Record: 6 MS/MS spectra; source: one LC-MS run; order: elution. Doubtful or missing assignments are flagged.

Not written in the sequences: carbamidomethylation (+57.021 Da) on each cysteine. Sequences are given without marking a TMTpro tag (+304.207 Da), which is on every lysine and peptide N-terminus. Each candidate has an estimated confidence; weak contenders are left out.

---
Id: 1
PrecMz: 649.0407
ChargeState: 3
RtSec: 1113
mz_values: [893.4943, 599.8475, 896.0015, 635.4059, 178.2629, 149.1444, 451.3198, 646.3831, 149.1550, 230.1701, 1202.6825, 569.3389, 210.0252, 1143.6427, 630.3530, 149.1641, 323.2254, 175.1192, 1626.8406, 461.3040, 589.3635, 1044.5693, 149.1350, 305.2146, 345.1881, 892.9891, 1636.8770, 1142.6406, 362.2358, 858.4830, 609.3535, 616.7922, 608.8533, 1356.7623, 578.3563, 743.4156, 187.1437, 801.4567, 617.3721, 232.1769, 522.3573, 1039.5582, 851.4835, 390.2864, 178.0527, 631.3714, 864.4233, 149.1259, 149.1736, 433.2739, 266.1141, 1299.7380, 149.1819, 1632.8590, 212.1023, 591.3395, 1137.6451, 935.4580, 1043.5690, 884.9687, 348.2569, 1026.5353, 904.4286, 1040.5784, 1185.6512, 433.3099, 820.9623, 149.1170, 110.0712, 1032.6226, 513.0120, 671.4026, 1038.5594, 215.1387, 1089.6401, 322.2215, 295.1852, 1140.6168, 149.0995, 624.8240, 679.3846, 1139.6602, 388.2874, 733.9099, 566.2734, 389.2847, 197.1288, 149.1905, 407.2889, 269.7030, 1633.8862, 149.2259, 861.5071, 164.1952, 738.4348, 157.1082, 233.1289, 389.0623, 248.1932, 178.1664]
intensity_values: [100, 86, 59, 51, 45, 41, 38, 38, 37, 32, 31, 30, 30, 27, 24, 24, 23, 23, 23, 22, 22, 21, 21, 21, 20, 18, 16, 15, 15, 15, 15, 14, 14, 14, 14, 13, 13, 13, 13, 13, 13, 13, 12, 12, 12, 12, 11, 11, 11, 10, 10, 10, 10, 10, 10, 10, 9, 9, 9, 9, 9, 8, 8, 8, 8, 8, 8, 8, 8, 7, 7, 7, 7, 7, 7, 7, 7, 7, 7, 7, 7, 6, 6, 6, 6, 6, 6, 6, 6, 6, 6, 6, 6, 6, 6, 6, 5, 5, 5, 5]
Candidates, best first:
  GVQGPP[+15.9949]GPTGKP[+15.9949]GR, tentative
Peak assignments: [(157.1082, "y_1-H2O"), (175.1192, "y_1"), (305.2146, "cleaved tag"), (345.1881, "y_3"), (362.2358, "b_1"), (433.3099, "a_2"), (461.3040, "b_2"), (589.3635, "b_3"), (646.3831, "b_4"), (733.9099, "y_12-H2O++"), (1032.6226, "y_7"), (1089.6401, "y_8"), (1185.6512, "y_9-NH3"), (1202.6825, "y_9"), (1299.7380, "y_10"), (1356.7623, "y_11")]

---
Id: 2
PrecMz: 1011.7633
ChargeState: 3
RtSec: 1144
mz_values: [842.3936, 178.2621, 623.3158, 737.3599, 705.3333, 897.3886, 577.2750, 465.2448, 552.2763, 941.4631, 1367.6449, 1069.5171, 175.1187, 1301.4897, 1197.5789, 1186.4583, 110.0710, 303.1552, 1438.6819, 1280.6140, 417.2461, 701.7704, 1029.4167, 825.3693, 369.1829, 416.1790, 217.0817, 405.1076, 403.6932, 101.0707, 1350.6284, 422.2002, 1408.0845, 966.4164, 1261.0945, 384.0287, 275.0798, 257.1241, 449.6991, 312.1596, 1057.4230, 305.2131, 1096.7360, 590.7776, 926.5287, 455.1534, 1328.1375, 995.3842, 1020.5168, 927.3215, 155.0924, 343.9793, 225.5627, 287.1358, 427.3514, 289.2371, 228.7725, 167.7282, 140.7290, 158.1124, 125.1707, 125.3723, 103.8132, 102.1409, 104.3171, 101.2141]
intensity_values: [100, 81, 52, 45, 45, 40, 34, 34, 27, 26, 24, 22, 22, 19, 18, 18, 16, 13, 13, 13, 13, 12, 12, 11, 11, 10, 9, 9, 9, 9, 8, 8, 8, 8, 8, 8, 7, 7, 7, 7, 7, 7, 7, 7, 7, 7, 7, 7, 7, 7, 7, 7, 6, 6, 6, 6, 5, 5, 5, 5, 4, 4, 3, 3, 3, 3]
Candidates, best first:
  CSANCCEDTQASM[+15.9949]QQVHQCIER with an M+1 precursor, confident
Calculated mass: 3031.2635 Da
Intensity explained: 69%
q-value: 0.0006
Taxon: Mus musculus
Peak assignments: [(101.0707, "Imm-Q"), (110.0710, "Imm-H"), (175.1187, "y_1"), (217.0817, "internal-DT"), (257.1241, "internal-QQ"), (275.0798, "internal-NC"), (287.1358, "y_2-NH3"), (305.2131, "cleaved tag"), (405.1076, "internal-CED"), (416.1790, "internal-DTQA"), (417.2461, "y_3"), (465.2448, "b_1"), (552.2763, "b_2"), (577.2750, "y_4"), (590.7776, "y_9-NH3++"), (623.3158, "b_3"), (705.3333, "y_5"), (737.3599, "b_4"), (825.3693, "y_6-NH3"), (842.3936, "y_6"), (897.3886, "b_5"), (941.4631, "y_7"), (1029.4167, "a_6"), (1057.4230, "b_6"), (1069.5171, "y_8"), (1186.4583, "b_7"), (1197.5789, "y_9"), (1280.6140, "y_10-CH4SO"), (1301.4897, "b_8"), (1367.6449, "y_11-CH4SO"), (1438.6819, "y_12-CH4SO")]

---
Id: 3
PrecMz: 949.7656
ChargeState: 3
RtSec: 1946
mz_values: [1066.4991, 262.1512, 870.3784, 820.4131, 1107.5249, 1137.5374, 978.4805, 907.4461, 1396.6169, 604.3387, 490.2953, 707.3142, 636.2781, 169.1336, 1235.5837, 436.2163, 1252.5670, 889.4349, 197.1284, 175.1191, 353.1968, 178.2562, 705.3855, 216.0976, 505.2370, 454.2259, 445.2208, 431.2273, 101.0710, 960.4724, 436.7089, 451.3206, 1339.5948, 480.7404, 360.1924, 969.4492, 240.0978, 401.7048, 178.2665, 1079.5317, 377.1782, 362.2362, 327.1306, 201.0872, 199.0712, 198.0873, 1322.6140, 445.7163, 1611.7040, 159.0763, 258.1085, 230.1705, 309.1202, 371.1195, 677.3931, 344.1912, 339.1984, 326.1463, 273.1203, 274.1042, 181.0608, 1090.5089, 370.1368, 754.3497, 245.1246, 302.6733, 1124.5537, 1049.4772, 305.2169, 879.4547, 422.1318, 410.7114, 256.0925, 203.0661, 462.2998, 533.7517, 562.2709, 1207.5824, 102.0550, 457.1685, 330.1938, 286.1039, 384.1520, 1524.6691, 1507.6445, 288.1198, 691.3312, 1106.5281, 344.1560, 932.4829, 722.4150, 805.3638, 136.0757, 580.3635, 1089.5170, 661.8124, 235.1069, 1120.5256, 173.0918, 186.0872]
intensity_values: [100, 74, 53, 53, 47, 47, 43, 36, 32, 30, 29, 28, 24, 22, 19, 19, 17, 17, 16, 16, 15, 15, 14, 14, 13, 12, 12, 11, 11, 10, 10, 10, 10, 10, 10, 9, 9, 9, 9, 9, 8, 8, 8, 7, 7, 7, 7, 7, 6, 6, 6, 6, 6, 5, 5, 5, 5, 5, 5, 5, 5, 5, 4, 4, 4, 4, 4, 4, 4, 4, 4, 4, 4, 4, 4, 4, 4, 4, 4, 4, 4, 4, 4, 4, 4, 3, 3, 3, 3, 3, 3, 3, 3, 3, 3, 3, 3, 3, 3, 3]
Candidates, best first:
  GQNTDSAEQSQGSDAPVYAMQDSR with an M+1 precursor, confident
Calculated mass: 2845.2745 Da
Intensity explained: 80%
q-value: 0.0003
Taxon: Mus musculus
Peak assignments: [(101.0710, "Imm-Q"), (102.0550, "Imm-E"), (136.0757, "Imm-Y"), (159.0763, "internal-SA"), (169.1336, "internal-PV-CO"), (173.0918, "internal-AE-CO"), (175.1191, "y_1"), (186.0872, "internal-QG"), (197.1284, "internal-PV"), (198.0873, "internal-NT-H2O"), (201.0872, "internal-AE"), (203.0661, "internal-DS"), (216.0976, "internal-NT"), (235.1069, "internal-YA"), (240.0978, "internal-EQ-H2O"), (245.1246, "y_2-NH3"), (256.0925, "internal-DSA-H2O"), (258.1085, "internal-EQ"), (262.1512, "y_2"), (273.1203, "internal-SQG"), (274.1042, "internal-DSA"), (288.1198, "internal-SAE"), (305.2169, "cleaved tag"), (326.1463, "internal-QNT-H2O"), (344.1560, "internal-QNT"), (360.1924, "internal-PVY"), (362.2362, "b_1"), (377.1782, "y_3"), (431.2273, "internal-APVY"), (462.2998, "a_2"), (490.2953, "b_2"), (505.2370, "y_4"), (533.7517, "y_9++"), (562.2709, "internal-PVYAM"), (604.3387, "b_3"), (636.2781, "y_5"), (677.3931, "a_4"), (705.3855, "b_4"), (707.3142, "y_6"), (820.4131, "b_5"), (870.3784, "y_7"), (879.4547, "a_6"), (889.4349, "b_6-H2O"), (907.4461, "b_6"), (960.4724, "b_7-H2O"), (969.4492, "y_8"), (978.4805, "b_7"), (1049.4772, "y_9-NH3"), (1066.4991, "y_9"), (1079.5317, "a_8"), (1089.5170, "b_8-H2O"), (1107.5249, "b_8"), (1137.5374, "y_10"), (1207.5824, "a_9"), (1235.5837, "b_9"), (1252.5670, "y_11"), (1322.6140, "b_10"), (1339.5948, "y_12"), (1396.6169, "y_13"), (1507.6445, "y_14-NH3"), (1524.6691, "y_14"), (1611.7040, "y_15")]

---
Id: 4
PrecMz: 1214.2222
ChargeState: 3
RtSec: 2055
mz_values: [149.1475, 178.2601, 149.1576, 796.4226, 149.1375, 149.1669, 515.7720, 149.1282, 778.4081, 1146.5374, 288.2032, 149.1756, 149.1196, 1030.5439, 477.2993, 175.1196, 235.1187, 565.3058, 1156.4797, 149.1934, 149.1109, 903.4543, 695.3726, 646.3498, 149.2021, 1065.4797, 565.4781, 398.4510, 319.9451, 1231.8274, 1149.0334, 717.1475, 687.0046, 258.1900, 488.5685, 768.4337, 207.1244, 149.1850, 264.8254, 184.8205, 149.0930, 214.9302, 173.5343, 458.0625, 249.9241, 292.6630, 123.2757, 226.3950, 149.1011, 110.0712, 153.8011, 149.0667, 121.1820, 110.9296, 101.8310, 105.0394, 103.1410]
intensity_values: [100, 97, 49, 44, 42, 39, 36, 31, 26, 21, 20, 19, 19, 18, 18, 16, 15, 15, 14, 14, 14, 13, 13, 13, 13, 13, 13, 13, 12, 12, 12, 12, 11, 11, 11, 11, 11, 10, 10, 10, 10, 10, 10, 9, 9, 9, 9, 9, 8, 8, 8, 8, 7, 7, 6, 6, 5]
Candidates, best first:
  TAMSTPHVAEPAENEHDEQDENGAEASAELR with an M+1 precursor, tentative
  TAMSTPHVAEPAEN[+0.9840]EHDEQDENGAEASAELR, doubtful
The extra dalton could be deamidation or an isotope peak.
Peak assignments under the best match: [(110.0712, "Imm-H"), (175.1196, "y_1"), (288.2032, "y_2"), (477.2993, "b_2"), (515.7720, "b_7++"), (565.3058, "b_8++"), (646.3498, "y_6"), (695.3726, "b_4"), (778.4081, "b_5-H2O"), (796.4226, "b_5"), (903.4543, "y_9"), (1030.5439, "b_7"), (1146.5374, "y_11")]

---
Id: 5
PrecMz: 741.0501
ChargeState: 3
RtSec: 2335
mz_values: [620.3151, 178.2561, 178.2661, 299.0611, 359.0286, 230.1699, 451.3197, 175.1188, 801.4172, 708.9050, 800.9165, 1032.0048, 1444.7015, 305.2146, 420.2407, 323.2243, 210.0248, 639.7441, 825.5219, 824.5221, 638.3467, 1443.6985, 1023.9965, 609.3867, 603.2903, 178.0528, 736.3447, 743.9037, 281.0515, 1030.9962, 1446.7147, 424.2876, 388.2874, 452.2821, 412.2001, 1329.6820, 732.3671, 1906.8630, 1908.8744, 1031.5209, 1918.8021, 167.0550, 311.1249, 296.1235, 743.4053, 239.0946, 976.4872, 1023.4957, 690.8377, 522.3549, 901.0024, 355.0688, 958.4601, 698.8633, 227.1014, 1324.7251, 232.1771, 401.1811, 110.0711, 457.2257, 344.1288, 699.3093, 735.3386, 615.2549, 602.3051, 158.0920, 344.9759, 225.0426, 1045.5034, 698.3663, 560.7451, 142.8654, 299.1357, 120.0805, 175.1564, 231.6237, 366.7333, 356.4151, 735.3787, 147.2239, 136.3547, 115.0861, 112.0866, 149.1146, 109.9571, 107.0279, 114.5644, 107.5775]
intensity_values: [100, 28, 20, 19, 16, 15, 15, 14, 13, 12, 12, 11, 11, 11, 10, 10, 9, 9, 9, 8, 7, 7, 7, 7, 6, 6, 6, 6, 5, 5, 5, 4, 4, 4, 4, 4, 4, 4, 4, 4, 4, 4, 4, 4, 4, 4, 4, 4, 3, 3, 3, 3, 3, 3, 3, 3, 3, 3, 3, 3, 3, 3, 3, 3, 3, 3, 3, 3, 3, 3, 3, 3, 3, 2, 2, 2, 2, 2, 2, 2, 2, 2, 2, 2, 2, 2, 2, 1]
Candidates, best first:
  FGEYHKDDPNSFR with an M+1 precursor, confident
Calculated mass: 2219.1257 Da
Intensity explained: 35%
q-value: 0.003
Taxon: Mus musculus
Peak assignments: [(110.0711, "Imm-H"), (112.0866, "Imm-R-NH3"), (120.0805, "Imm-F"), (158.0920, "y_1-NH3"), (175.1188, "y_1"), (299.1357, "internal-PNS"), (305.2146, "cleaved tag"), (424.2876, "a_1"), (452.2821, "b_1"), (602.3051, "y_5-H2O"), (603.2903, "y_5-NH3"), (620.3151, "y_5"), (638.3467, "b_3"), (735.3386, "y_6"), (736.3447, "y_6 isotope"), (743.4053, "b_7++"), (743.9037, "b_7++ isotope"), (800.9165, "b_8++"), (801.4172, "b_4")]

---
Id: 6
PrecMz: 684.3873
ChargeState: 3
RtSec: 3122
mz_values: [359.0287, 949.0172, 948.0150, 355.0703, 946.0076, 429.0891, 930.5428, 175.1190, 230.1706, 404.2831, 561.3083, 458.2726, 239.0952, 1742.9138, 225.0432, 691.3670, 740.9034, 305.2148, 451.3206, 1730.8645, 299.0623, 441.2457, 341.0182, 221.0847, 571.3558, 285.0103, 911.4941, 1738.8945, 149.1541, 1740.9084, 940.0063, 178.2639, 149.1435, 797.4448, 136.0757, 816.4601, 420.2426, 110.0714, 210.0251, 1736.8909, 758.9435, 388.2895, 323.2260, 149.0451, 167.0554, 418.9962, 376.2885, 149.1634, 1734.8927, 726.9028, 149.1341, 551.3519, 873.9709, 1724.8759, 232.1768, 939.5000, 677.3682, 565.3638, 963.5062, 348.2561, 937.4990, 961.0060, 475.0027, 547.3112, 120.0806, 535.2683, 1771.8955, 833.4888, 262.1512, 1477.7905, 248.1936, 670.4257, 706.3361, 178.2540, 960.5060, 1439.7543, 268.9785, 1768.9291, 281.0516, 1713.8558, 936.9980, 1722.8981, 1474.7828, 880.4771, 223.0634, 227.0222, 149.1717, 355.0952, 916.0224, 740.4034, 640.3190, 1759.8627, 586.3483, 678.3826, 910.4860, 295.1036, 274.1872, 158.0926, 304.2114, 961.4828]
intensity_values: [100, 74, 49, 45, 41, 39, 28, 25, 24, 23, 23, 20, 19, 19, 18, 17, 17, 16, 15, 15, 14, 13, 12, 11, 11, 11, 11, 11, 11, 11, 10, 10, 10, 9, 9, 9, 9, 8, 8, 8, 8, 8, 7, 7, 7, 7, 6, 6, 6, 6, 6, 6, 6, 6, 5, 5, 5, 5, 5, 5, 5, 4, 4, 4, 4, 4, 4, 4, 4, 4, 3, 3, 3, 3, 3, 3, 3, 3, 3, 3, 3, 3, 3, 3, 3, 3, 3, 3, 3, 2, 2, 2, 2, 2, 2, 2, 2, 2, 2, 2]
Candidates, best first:
  DDN[-17.0265]GKPYVLPSVR, leaning
Peak assignments: [(136.0757, "Imm-Y"), (158.0926, "y_1-NH3"), (175.1190, "y_1"), (274.1872, "y_2"), (305.2148, "cleaved tag"), (420.2426, "b_1"), (441.2457, "y_4-NH3"), (458.2726, "y_4"), (535.2683, "b_2"), (561.3083, "b_5++"), (571.3558, "y_5"), (670.4257, "y_6"), (678.3826, "prec-H2O+++"), (691.3670, "b_7++"), (740.9034, "b_8++"), (758.9435, "y_11++"), (797.4448, "b_9++"), (816.4601, "y_12++"), (833.4888, "y_7"), (880.4771, "b_11-H2O++"), (930.5428, "y_8")]

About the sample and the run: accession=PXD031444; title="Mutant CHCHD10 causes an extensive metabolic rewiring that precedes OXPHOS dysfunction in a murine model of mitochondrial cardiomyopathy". Source species: Mus musculus. Sample conditions: material: heart. Peptides were produced with trypsin as the protease. Peptides were fragmented with HCD and the spectra were recorded on Orbitrap Fusion Lumos.